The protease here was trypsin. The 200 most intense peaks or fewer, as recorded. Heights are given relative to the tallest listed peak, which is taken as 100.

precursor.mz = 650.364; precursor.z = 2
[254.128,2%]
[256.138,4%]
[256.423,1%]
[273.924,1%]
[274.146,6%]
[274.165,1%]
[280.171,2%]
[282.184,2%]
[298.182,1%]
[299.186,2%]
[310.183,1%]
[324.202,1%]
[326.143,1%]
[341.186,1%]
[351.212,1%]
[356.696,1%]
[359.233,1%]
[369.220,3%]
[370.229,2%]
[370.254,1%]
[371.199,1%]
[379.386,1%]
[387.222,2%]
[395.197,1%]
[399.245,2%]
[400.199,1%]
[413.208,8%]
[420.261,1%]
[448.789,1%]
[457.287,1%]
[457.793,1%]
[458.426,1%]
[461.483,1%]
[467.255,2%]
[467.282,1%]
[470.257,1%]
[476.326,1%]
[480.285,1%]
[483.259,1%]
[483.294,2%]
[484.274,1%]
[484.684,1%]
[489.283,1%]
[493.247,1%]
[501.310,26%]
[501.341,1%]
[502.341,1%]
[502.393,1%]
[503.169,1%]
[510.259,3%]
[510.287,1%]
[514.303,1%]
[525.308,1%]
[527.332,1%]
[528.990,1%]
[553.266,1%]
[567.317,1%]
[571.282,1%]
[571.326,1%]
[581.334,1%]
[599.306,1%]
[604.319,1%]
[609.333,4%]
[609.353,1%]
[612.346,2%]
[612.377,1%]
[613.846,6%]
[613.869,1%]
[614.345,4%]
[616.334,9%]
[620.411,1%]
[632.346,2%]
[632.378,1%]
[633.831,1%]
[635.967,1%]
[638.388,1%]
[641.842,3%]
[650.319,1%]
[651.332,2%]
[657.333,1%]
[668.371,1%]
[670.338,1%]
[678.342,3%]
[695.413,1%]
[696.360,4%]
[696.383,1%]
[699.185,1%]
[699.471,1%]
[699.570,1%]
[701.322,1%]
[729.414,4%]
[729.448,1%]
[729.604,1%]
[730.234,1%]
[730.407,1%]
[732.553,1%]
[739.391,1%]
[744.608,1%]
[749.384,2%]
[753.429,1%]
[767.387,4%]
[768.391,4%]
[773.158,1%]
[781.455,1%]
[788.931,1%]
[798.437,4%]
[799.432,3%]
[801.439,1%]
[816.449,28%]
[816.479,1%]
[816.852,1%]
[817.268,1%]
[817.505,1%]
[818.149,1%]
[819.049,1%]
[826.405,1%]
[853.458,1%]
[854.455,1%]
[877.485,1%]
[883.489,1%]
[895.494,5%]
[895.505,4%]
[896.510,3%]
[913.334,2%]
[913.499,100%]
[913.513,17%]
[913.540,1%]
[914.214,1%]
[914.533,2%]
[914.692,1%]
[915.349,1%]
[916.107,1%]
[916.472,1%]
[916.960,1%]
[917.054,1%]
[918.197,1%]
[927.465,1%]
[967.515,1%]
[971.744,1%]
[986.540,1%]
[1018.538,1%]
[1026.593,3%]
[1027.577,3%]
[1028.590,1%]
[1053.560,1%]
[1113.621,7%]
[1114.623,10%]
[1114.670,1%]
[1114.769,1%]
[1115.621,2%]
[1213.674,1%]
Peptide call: SVSLPSLDPVSAK, 99%
Chemical formula: C57H98N14O20
Monoisotopic mass: 1298.7082 Da
Matched intensity: 57%
Explained peaks:
- y9, 913.499
- y8, 816.449
- y5, 501.310
- y6, 616.334
- int PSLD, 413.208
- y11, 1113.621
- b3, 274.146
- y9-H2O, 895.494
- y8-H2O, 798.437
- y7, 729.414
- parent-NH3²⁺, 641.842
- b4-H2O, 369.220
- y10, 1026.593
- int PSLDP, 510.259
- y5-H2O, 483.294
- b4, 387.222
- b5, 484.274
- y6-NH3, 599.306
- y7-NH3²⁺, 356.696